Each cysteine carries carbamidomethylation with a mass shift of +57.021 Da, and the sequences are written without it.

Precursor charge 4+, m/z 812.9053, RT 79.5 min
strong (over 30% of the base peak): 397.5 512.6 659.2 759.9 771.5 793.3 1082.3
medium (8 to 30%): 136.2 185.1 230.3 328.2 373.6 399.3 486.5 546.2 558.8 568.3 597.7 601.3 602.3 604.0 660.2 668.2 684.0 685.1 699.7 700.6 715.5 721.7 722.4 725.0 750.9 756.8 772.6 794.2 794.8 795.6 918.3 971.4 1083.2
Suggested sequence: FRPGDEHHPEVQADGYVDNLAEAVDLLLK isolated at M+1 [less likely, 35%]; or anything else [more likely than not, 65%]
Peak labels:
m/z 136.2: immonium Y
m/z 486.5: y4
m/z 601.3: y5
m/z 700.6: y6
m/z 715.5: b12(2+)
m/z 722.4: b19(3+)
m/z 750.9: b13(2+)
m/z 759.9: b20(3+)
m/z 771.5: y7
m/z 772.6: y7 isotope
m/z 918.3: b16(2+)
m/z 971.4: y9
m/z 1082.3: b19(2+)

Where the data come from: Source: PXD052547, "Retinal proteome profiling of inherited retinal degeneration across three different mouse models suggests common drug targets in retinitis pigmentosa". This sample is of Mus musculus origin. Digestion protease: trypsin. Spectra were recorded on Orbitrap Fusion Lumos using HCD fragmentation. Fragment tolerance: 0.5 m/z.